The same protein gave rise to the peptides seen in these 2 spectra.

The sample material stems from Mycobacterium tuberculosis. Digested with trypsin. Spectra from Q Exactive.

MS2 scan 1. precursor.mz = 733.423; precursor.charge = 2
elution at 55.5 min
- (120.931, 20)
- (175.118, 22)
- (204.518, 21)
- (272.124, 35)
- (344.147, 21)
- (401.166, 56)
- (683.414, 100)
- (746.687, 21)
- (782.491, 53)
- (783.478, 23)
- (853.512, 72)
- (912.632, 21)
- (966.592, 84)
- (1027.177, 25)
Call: VGDEVLAVGAPLGLR
Reliability: 0.99
Alternatives: none in contention
Interpreted peaks: y1 (175.118); b3 (272.124); b4 (401.166); y7 (683.414); y8 (782.491); y9 (853.512); y10 (966.592)

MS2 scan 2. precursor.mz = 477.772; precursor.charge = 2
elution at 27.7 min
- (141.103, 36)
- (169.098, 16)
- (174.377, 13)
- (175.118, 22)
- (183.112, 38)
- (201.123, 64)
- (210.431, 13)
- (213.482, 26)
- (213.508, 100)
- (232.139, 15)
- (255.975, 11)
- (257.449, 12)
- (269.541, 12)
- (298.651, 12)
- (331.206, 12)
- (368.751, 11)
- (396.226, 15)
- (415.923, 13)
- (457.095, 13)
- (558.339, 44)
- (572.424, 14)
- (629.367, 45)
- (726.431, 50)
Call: EVPANLVGR
Reliability: 0.99
Alternatives: none in contention
Interpreted peaks: internal PA-CO (141.103); internal PA (169.098); y1 (175.118); a2 (201.123); y2 (232.139); y3 (331.206); y5 (558.339); y6 (629.367); y7 (726.431)

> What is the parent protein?
Probable serine protease HtrA1 (htrA1, O06291).

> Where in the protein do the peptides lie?
EVPANLVGR (293-301), VGDEVLAVGAPLGLR (331-345).

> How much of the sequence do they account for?
Sequence coverage is 5% (24 of 528 residues).